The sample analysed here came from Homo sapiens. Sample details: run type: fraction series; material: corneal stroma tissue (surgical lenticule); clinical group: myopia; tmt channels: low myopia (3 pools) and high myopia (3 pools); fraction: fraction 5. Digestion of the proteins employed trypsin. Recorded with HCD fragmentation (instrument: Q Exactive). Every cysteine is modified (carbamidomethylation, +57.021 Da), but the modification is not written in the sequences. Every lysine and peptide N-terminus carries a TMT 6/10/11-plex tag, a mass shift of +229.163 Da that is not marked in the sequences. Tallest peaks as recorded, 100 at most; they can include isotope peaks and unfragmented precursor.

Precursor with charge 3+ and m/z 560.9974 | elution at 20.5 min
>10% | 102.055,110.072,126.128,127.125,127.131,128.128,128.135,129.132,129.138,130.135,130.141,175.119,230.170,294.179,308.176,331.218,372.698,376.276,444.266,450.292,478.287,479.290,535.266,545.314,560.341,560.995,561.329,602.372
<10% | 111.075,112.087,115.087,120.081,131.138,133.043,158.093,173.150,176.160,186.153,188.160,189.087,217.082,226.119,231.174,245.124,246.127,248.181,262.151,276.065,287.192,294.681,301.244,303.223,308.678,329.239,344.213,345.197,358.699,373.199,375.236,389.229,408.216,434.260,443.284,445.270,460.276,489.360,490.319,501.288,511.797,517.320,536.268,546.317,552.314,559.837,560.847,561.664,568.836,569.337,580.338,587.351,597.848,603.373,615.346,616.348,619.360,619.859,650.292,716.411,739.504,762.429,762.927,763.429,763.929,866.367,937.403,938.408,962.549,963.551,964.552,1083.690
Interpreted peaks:
mz,ion
102.06,immonium E
112.09,immonium R-NH3
126.13,tag reporter
127.13,tag reporter
127.13,tag reporter
128.13,tag reporter
128.14,tag reporter
129.13,tag reporter
129.14,tag reporter
130.14,tag reporter
130.14,tag reporter
131.14,tag reporter
230.17,cleaved tag
231.17,cleaved tag M+1
301.24,a1
329.24,b1
376.28,y1
444.27,b2
445.27,b2 M+1
511.80,y7-NH3++
517.32,a3
545.31,b3
546.32,b3 M+1
561.00,prec+++
561.33,prec+++ M+1
561.66,prec+++ M+2
568.84,y8++
569.34,y8++ M+1
602.37,y3
603.37,y3 M+1
619.36,y9++
619.86,y9++ M+1
Putative peptide: VDTPPPSRPEK 90%
Formula: C69[13C]8H127N17[15N]2O22
Calculated mass: 1679.9612 Da
Mass error: +5.4 ppm
Share of listed intensity explained: 55%
Backbone bonds with an ion: 5 of 10
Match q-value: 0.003
Protein's organism: Homo sapiens
Observed mass: 1679.970 Da
Residues the ladder does not order: P4-R8, P9-E10